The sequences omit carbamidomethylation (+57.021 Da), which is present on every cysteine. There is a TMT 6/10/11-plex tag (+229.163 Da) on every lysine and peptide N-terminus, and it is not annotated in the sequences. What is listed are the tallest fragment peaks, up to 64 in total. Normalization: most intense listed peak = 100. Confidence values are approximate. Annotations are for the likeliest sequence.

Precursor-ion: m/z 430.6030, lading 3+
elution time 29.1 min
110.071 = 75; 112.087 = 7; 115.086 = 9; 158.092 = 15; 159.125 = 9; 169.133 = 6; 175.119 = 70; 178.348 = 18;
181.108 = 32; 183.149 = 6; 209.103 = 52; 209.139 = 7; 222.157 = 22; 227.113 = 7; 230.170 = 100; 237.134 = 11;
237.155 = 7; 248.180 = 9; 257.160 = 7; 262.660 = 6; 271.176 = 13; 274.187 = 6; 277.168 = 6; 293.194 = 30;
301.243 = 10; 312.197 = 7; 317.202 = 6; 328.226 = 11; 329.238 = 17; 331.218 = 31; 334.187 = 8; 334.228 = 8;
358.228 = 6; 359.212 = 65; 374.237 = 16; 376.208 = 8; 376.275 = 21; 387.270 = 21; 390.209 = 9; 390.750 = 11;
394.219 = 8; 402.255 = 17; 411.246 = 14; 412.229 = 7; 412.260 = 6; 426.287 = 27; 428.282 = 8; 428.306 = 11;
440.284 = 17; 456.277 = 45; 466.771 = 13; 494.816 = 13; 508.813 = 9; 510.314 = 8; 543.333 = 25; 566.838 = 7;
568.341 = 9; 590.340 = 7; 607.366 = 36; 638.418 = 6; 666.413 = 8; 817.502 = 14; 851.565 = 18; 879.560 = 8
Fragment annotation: 230.17: whole tag, 110.07: imm(H), 175.12: y1, 456.28: b2-NH3, 607.37: y5, 851.57: a6, 440.28: b6^2, 158.09: y1-NH3, 817.50: y7, 411.25: y3, 390.75: b5^2, 508.81: b7^2, 666.41: b4-NH3, 510.31: y4, 334.19: int PVH, 394.22: y3-NH3, 879.56: b6, 590.34: y5-NH3, 237.16: b2^2, 257.16: y2-NH3, 112.09: imm(R-NH3), 317.20: b1, 274.19: y2, 277.17: b3-NH3^2
Ranked matches:
  SRPLPVHVR: 99%
Molecular formula: C55[13C]4H101N18[15N]O13 | Intensity explained: 45% | Bond coverage: 7 of 8

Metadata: Species listed for the study: Homo sapiens and Mus musculus. Cryo-pulverized tumors lysed in 8M urea, LysC/trypsin digested, TMT11 labelled, high-pH RP fractionated (96 to 25 fractions); Fe-NTA phosphopeptide enrichment; Easy-nLC 1200 with Orbitrap Fusion Lumos, HCD. Conditions of this sample: material: patient-derived xenograft tumor; clinical group: ER-positive breast cancer; fraction: 04. Digest: trypsin. Fragmented by HCD.